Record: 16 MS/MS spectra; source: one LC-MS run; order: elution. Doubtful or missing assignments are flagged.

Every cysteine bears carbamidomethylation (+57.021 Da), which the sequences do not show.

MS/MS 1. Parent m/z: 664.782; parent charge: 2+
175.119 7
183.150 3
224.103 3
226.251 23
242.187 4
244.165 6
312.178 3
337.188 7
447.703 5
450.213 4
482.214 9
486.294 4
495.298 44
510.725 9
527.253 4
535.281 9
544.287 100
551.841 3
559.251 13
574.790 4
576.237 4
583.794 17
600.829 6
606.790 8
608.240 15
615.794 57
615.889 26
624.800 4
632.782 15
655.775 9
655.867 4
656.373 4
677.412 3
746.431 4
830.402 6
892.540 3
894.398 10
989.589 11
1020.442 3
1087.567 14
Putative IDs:
1. LPGS(ph)PM(ox)GSGHHR, firm
Calculated mass: 1327.5493 Da; Order not fixed by the main ion series: P2-S4, P5-H10
Marked peaks: y(1) 175.119 | a(2) 183.150 | y(2) 312.178 | b(4)-H3PO4 337.188 | y(8)++ 447.703 | y(9)-H3PO4++ 482.214 | y(10)-H3PO4++ 510.725 | y(11)-H3PO4++ 559.251 | y(11)-CH4SO++ 576.237 | y(11)++ 608.240 | prec-H3PO4++ 615.794 | prec-CH4SO++ 632.782 | prec-H2O++ 655.775 | y(8)-CH4SO 830.402 | y(8) 894.398 | y(10)-H3PO4 1020.442

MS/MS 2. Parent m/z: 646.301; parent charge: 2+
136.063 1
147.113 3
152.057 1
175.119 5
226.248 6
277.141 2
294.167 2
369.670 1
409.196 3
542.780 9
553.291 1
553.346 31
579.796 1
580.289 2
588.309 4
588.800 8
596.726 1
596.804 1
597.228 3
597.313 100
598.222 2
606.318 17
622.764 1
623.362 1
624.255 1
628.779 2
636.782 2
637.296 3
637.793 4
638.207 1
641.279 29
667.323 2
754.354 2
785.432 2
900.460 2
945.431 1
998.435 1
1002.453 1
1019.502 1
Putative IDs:
1. HRDYS(ph)PPLAR, firm
Calculated mass: 1290.5870 Da; Order not fixed by the main ion series: H1-R2, Y4-S5, P6-A9
Marked peaks: y(1) 175.119 | b(2)-NH3 277.141 | b(2) 294.167 | b(6)-H3PO4++ 369.670 | b(3) 409.196 | y(5) 553.346 | prec-H3PO4++ 597.313 | prec-H2O++ 637.296 | prec-NH3++ 637.793 | b(5)-H3PO4 641.279 | y(7)-H3PO4 785.432 | y(8)-H3PO4 900.460 | y(8) 998.435 | b(9)-H3PO4 1019.502

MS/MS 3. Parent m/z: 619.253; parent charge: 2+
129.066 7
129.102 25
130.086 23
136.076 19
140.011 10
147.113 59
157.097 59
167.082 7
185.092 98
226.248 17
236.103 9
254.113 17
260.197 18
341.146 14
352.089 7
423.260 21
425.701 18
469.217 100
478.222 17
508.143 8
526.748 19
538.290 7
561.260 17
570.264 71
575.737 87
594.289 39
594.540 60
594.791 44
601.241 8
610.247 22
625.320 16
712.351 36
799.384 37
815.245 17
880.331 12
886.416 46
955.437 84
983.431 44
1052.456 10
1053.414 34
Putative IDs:
1. SPS(ph)SSSSDYIK, firm
Calculated mass: 1236.4911 Da; Order not fixed by the main ion series: none
Marked peaks: y(1)-H2O 129.102 | y(1)-NH3 130.086 | imm(Y) 136.076 | y(1) 147.113 | a(2) 157.097 | b(2)-H2O 167.082 | b(2) 185.092 | b(3)-H3PO4 254.113 | y(2) 260.197 | b(4)-H3PO4 341.146 | b(3) 352.089 | y(3) 423.260 | y(9)-H3PO4++ 478.222 | b(5)-H2O 508.143 | y(10)-H3PO4++ 526.748 | y(4) 538.290 | prec-H3PO4++ 570.264 | y(10)++ 575.737 | prec-H2O++ 610.247 | y(5) 625.320 | y(6) 712.351 | y(7) 799.384 | b(8) 815.245 | b(9)-H3PO4 880.331 | y(8) 886.416 | y(9)-H3PO4 955.437 | y(9) 1053.414

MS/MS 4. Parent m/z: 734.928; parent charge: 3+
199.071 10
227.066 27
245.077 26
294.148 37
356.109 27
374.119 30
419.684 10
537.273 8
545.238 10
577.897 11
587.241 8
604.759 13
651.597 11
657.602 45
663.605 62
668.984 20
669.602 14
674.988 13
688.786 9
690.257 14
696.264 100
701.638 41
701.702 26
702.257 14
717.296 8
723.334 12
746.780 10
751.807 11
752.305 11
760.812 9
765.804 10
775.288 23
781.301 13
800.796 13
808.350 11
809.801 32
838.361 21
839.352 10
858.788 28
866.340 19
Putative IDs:
1. EDELS(ph)GGESS(ph)DVDADKDM(ox)K, tentative
2. EDELS(ph)GGES(ph)SDVDADKDM(ox)K, tentative
Too few site-determining ions to place the modification firmly.
Marked peaks (best match): b(2)-H2O 227.066 | b(2) 245.077 | y(2) 294.148 | b(3)-H2O 356.109 | b(3) 374.119 | y(7)++ 419.684 | y(4) 537.273 | y(11)-H3PO4++ 604.759 | y(6) 723.334 | y(13)++ 746.780 | y(14)++ 775.288 | y(15)-H3PO4++ 809.801 | y(7) 838.361 | y(15)++ 858.788 | y(16)-H3PO4++ 866.340

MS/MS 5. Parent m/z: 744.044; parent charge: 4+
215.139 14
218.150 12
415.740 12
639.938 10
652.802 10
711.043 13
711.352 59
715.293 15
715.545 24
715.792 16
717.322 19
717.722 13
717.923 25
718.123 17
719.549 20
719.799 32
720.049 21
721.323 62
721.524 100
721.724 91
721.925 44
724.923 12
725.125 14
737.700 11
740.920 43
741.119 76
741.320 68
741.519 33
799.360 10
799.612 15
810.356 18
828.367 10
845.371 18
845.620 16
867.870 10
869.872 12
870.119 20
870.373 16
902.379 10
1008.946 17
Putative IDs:
1. NNNEKGDDANS(ph)DGEEDEDDLRVDEAK, good
Calculated mass: 2972.1429 Da; Order not fixed by the main ion series: N1-S11, G13-E14, D16-D19, L20-E24, A25-K26
Marked peaks: y(2) 218.150 | y(7)++ 415.740 | y(11)++ 652.802 | y(12)++ 717.322 | prec-H3PO4++++ 719.549 | prec-H3PO4++++ iso1 719.799 | prec-H3PO4++++ iso2 720.049 | y(14)++ 810.356 | y(15)++ 867.870 | y(16)-H3PO4++ 902.379

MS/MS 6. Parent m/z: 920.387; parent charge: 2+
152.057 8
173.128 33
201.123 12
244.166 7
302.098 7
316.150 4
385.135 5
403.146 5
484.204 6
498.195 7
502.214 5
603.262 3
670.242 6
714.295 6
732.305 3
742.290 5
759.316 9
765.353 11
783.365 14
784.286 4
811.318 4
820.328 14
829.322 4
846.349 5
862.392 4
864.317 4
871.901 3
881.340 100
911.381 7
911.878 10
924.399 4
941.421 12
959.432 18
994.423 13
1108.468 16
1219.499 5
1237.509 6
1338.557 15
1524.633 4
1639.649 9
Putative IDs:
1. TVDGETENLPNGDSS(ph)PK, fair
2. TVDGETENLPNGDS(ph)SPK, speculative
Too few site-determining ions to place the modification firmly.
Marked peaks (best match): a(2) 173.128 | b(2) 201.123 | y(2) 244.166 | int. DGE 302.098 | b(3) 316.150 | int. DGET 403.146 | b(5)-H2O 484.204 | y(4) 498.195 | b(5) 502.214 | b(6) 603.262 | y(6) 670.242 | b(7)-H2O 714.295 | b(7) 732.305 | y(8)-H3PO4 783.365 | y(7) 784.286 | y(15)-H2O++ 811.318 | y(15)++ 820.328 | b(8)-NH3 829.322 | b(8) 846.349 | y(8)-NH3 864.317 | y(8) 881.340 | prec-H2O++ 911.381 | prec-NH3++ 911.878 | b(9)-H2O 941.421 | b(9) 959.432 | y(9) 994.423 | y(10) 1108.468 | y(11)-H2O 1219.499 | y(11) 1237.509 | y(12) 1338.557 | y(14) 1524.633 | y(15) 1639.649

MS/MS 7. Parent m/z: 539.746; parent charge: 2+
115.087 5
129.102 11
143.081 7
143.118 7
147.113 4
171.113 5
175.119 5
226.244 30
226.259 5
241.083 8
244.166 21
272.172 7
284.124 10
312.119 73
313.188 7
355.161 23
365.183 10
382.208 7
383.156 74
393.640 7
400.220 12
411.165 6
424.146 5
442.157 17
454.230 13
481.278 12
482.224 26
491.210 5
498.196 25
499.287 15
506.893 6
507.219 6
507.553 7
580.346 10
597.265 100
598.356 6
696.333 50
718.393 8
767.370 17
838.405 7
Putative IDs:
1. (pyro)-QEAAVVSS(ph)PK, firm
Calculated mass: 1077.4744 Da; Order not fixed by the main ion series: Q1-E2
Marked peaks: int. AA-CO 115.087 | y(1)-H2O 129.102 | int. AA 143.081 | int. AV-CO 143.118 | y(1) 147.113 | int. AV 171.113 | b(2) 241.083 | y(2) 244.166 | a(3) 284.124 | b(3) 312.119 | y(3)-H3PO4 313.188 | a(4) 355.161 | b(4) 383.156 | y(4)-H3PO4 400.220 | y(3) 411.165 | a(5) 454.230 | b(5) 482.224 | y(4) 498.196 | y(5)-H3PO4 499.287 | y(5) 597.265 | y(6)-H3PO4 598.356 | y(6) 696.333 | y(7) 767.370 | y(8) 838.405

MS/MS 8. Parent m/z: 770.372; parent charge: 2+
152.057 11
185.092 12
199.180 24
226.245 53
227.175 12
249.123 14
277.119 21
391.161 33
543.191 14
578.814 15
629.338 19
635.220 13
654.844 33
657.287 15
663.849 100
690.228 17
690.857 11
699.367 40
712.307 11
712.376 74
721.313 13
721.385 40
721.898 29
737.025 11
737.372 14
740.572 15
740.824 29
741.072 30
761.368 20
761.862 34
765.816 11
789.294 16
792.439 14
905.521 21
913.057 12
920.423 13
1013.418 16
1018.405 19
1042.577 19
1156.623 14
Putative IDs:
1. LLSNVHQIHNTS(ph)P, firm
Calculated mass: 1538.7243 Da; Order not fixed by the main ion series: S3-V5, H6-Q7, S12-P13
Marked peaks: y(2)-H3PO4 185.092 | a(2) 199.180 | b(2) 227.175 | b(10)++ 578.814 | b(11)++ 629.338 | y(5) 635.220 | y(11)++ 657.287 | b(12)-H3PO4++ 663.849 | prec-H3PO4++ 721.385 | prec-H2O++ 761.368 | prec-NH3++ 761.862 | b(7) 792.439 | b(8) 905.521 | y(8) 1013.418 | b(9) 1042.577 | b(10) 1156.623

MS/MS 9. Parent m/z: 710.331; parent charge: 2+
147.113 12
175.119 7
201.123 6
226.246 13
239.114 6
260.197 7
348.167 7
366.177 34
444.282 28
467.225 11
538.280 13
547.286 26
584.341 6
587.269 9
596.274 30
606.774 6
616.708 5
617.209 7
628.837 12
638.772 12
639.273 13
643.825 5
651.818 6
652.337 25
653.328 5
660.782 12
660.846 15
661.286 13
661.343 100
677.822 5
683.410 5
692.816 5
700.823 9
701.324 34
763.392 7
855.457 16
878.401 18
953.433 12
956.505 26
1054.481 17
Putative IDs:
1. DLHTGDVAS(ph)PSLK, firm
Calculated mass: 1418.6443 Da; Order not fixed by the main ion series: D1-L2, G5-D6, V7-S9, P10-S11
Marked peaks: y(1) 147.113 | a(2) 201.123 | int. HT 239.114 | y(2) 260.197 | b(3)-H2O 348.167 | b(3) 366.177 | y(4) 444.282 | b(4) 467.225 | y(11)-H3PO4++ 547.286 | y(6)-H3PO4 584.341 | y(11)-H2O++ 587.269 | y(11)++ 596.274 | b(6) 639.273 | prec-H3PO4++ 661.343 | y(7)-H3PO4 683.410 | prec-H2O++ 701.324 | y(9)-H3PO4 855.457 | b(9)-H3PO4 878.401 | y(9) 953.433 | y(10)-H3PO4 956.505 | y(10) 1054.481

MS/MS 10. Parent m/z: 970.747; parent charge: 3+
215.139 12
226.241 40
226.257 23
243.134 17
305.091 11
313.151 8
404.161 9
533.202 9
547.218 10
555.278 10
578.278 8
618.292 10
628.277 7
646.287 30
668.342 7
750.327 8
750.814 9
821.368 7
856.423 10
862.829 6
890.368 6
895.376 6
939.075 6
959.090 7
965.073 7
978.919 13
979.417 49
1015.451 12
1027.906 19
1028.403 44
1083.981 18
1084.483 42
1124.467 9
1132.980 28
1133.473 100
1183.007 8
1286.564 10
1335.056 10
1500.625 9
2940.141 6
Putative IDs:
1. IESGCVPLPAYGS(ph)PEGSNGHAGDEGASSK, fair
2. IESGCVPLPAYGSPEGS(ph)NGHAGDEGASSK, speculative
Too few site-determining ions to place the modification firmly.
Marked peaks (best match): a(2) 215.139 | b(2) 243.134 | int. SGC 305.091 | int. SGCV 404.161 | b(5) 547.218 | y(6) 578.278 | a(6) 618.292 | b(6)-H2O 628.277 | b(6) 646.287 | y(8) 750.327 | y(9) 821.368 | b(8) 856.423 | prec-NH3+++ 965.073 | y(21)-H3PO4++ 978.919 | y(11) 1015.451 | y(21)++ 1027.906 | y(21)++ iso1 1028.403 | y(23)-H3PO4++ 1083.981 | y(23)-H3PO4++ iso1 1084.483 | y(23)-NH3++ 1124.467 | y(23)++ 1132.980

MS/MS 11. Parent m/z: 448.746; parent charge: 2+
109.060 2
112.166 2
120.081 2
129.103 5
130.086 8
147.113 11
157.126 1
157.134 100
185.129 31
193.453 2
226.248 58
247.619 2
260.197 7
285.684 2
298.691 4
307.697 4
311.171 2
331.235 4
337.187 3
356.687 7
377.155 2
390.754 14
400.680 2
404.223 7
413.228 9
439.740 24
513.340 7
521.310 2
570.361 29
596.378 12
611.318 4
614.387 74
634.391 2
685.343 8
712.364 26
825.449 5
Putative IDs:
1. ALTS(ph)LALK, firm
Calculated mass: 895.4780 Da; Order not fixed by the main ion series: S4-L5
Marked peaks: y(1)-H2O 129.103 | y(1)-NH3 130.086 | y(1) 147.113 | a(2) 157.134 | b(2) 185.129 | y(2) 260.197 | y(6)-H3PO4++ 307.697 | y(3) 331.235 | y(6)++ 356.687 | y(7)-H2O++ 404.223 | y(7)++ 413.228 | prec-H2O++ 439.740 | y(5)-H3PO4 513.340 | y(5) 611.318 | y(6)-H3PO4 614.387 | y(6) 712.364 | y(7) 825.449

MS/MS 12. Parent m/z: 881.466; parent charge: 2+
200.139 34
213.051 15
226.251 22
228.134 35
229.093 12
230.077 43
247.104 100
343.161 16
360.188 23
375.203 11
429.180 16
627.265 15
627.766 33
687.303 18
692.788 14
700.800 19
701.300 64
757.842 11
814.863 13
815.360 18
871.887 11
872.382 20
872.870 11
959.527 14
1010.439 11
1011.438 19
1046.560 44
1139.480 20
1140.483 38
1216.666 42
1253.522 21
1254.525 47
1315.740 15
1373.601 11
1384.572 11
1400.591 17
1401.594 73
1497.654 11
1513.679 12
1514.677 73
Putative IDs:
1. EGLM(ox)VGISSGANTVAAIR, tentative
Marked peaks: b(4)-H2O 429.180 | y(10) 959.527 | y(11) 1046.560 | y(13) 1216.666 | y(14) 1315.740
Another precursor seems to contribute: NLDQEHCLENFLNN (2+, m/z 880.39): b(2) 228.134 | y(2) 247.104 | b(3) 343.161 | y(3) 360.188 | b(8) 1010.439 | b(9) 1139.480 | b(10) 1253.522 | b(11) 1400.591 | b(12) 1513.679

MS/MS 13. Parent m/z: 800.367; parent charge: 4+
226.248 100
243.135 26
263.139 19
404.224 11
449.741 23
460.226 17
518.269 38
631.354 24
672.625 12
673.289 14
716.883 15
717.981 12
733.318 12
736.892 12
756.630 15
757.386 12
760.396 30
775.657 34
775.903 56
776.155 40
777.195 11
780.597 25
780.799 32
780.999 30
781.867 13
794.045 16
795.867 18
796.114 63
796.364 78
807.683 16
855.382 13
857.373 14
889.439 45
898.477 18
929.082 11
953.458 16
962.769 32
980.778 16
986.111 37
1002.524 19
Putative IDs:
1. EIATM(ox)FAHFTHETGHFCYIEEINGATR, good
Calculated mass: 3197.4335 Da; Order not fixed by the main ion series: E1-I2, A3-Y18, G24-R27
Marked peaks: b(2) 243.135 | y(4) 404.224 | y(5) 518.269 | y(6) 631.354 | y(7) 760.396 | prec-H2O++++ 795.867 | prec-NH3++++ 796.114 | y(13)-H2O++ 796.364 | y(8) 889.439 | y(25)+++ 986.111 | y(9) 1002.524

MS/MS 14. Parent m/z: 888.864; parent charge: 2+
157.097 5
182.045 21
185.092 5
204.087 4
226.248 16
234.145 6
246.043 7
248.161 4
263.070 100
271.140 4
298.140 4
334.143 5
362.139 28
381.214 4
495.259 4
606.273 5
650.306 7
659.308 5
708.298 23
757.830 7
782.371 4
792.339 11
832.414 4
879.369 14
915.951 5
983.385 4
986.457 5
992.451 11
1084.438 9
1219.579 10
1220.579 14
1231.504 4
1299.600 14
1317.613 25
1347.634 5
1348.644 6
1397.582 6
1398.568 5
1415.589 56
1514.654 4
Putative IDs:
1. DM(ox)VPSFTSSS(ph)FNFSK, speculative
2. DM(ox)VPSFTSS(ph)SFNFSK, speculative
3. DM(ox)VPSFTS(ph)SSFNFSK, speculative
Too few site-determining ions to place the modification firmly.
Marked peaks (best match): int. PS 185.092 | y(2) 234.145 | b(2) 263.070 | b(3)-CH4SO 298.140 | a(3) 334.143 | b(3) 362.139 | y(3) 381.214 | y(4) 495.259 | y(12)-H3PO4++ 659.308 | y(12)++ 708.298 | y(13)++ 757.830 | y(8) 983.385 | y(9)-H3PO4 986.457 | y(9) 1084.438 | y(10) 1231.504 | y(12)-H3PO4 1317.613 | y(12)-H2O 1397.582 | y(12)-NH3 1398.568 | y(12) 1415.589 | y(13) 1514.654
Another precursor seems to contribute: GVNPDEAVAYGAAVQGGILSGEGGDETK (3+, m/z 887.76): b(2) 157.097 | y(2) 248.161 | b(3) 271.140 | y(6) 606.273 | b(8) 782.371 | y(8) 792.339 | y(9) 879.369 | y(10) 992.451 | y(13) 1219.579 | y(14) 1347.634

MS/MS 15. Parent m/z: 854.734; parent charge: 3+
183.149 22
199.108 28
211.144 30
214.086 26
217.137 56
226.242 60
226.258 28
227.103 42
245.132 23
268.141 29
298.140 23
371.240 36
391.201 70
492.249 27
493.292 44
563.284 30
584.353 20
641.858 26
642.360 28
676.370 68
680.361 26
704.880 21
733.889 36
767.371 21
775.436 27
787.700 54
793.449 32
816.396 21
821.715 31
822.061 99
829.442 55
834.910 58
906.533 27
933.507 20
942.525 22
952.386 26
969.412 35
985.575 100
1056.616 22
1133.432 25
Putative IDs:
1. FM(ox)NDNFAISGS(ph)PEAPLVIATPM(ox)K, good
Calculated mass: 2561.1583 Da; Order not fixed by the main ion series: F1-I8, S9-S11, P12-E13, P15-L16, P21-K23
Marked peaks: int. PL-CO 183.149 | int. TP 199.108 | int. PL 211.144 | int. PE 227.103 | int. PEA 298.140 | y(3) 391.201 | y(4) 492.249 | y(9)++ 493.292 | y(5) 563.284 | y(12)++ 641.858 | y(12)++ iso1 642.360 | y(6) 676.370 | y(14)-H3PO4++ 704.880 | y(7) 775.436 | prec-H3PO4+++ 822.061 | b(8)-NH3 952.386 | b(8) 969.412 | y(9) 985.575 | y(10) 1056.616

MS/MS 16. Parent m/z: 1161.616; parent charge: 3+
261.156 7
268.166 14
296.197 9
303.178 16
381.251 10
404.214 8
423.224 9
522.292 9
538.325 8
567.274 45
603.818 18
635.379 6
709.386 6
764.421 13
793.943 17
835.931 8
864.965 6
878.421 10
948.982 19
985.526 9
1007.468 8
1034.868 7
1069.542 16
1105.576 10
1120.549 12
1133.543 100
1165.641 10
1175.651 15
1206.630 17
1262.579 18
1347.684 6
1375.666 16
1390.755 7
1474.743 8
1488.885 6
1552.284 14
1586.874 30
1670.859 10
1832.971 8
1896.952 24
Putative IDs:
1. VAPIPPS(ph)PVKVPQPVPEPVVLEPPQM(ox)FVDQR, good
Calculated mass: 3481.8085 Da; Order not fixed by the main ion series: V1-P3, P5-V11, P12-Q13, P14-V15, P16-E17, P18-V19, P23-D29, Q30-R31
Marked peaks: b(3) 268.166 | int. PVV 296.197 | y(2) 303.178 | b(4) 381.251 | int. PVPE 423.224 | int. PEPVV 522.292 | int. PVVLE 538.325 | y(9)++ 567.274 | int. PEPVVL 635.379 | b(15)++ 793.943 | y(14)++ 835.931 | y(16)++ 948.982 | y(9)-CH4SO 1069.542 | y(9) 1133.543 | b(11) 1165.641 | b(22)++ 1175.651 | y(10) 1262.579 | y(11) 1375.666 | b(13) 1390.755 | y(12) 1474.743 | b(15)-H3PO4 1488.885 | b(15) 1586.874 | y(14) 1670.859 | y(16) 1896.952

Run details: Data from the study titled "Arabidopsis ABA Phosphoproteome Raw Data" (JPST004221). The biological material was derived from Arabidopsis thaliana. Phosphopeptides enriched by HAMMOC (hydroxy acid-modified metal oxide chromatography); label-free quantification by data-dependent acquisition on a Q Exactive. Recorded for this sample: strain: Col-0; genotype: wild type; material: shoot; treatment: abscisic acid (ABA); dose: 50 µM; time: 90 min; extract: phosphopeptide enrichment (HAMMOC). The protease here was trypsin. The spectra come from Q Exactive, and fragmentation was by HCD.